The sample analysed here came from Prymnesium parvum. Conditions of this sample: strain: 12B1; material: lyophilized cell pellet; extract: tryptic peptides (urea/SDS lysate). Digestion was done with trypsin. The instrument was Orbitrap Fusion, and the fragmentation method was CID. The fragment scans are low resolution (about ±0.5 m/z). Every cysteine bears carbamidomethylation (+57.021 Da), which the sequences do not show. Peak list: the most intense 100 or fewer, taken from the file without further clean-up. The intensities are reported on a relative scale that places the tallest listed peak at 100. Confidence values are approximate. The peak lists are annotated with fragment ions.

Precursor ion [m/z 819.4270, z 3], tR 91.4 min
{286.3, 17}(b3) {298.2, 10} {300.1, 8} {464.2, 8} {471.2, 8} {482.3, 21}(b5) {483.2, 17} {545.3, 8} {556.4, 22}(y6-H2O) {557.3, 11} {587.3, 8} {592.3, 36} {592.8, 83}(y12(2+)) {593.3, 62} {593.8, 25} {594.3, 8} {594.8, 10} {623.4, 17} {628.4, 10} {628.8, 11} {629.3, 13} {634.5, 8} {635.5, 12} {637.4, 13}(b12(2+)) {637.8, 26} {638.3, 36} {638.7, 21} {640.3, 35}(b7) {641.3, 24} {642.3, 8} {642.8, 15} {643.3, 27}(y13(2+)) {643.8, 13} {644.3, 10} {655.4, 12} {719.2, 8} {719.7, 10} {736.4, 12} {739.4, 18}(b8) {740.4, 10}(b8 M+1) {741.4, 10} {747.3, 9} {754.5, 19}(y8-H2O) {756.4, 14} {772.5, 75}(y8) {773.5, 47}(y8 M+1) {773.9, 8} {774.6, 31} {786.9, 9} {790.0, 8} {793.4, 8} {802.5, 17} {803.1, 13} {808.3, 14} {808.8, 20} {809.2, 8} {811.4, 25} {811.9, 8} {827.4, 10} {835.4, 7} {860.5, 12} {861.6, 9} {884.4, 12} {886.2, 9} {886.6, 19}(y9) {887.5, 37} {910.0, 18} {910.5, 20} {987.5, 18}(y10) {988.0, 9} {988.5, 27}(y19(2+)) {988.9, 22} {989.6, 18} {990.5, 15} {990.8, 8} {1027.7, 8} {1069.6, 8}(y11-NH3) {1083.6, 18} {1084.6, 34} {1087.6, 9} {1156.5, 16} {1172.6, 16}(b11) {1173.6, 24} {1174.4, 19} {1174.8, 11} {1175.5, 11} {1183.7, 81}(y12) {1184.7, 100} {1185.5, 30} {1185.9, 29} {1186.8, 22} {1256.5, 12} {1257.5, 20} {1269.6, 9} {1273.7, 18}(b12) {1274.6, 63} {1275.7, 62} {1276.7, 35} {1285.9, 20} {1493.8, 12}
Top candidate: IATPVGTVCCITPVTNPTATAIAK, 90%
Mods: only the fixed ones
Chemical formula: C106H182N28O34S2
Calculated mass: 2455.2815 Da
Precursor error: -9.1 ppm
Bond coverage: 9 of 23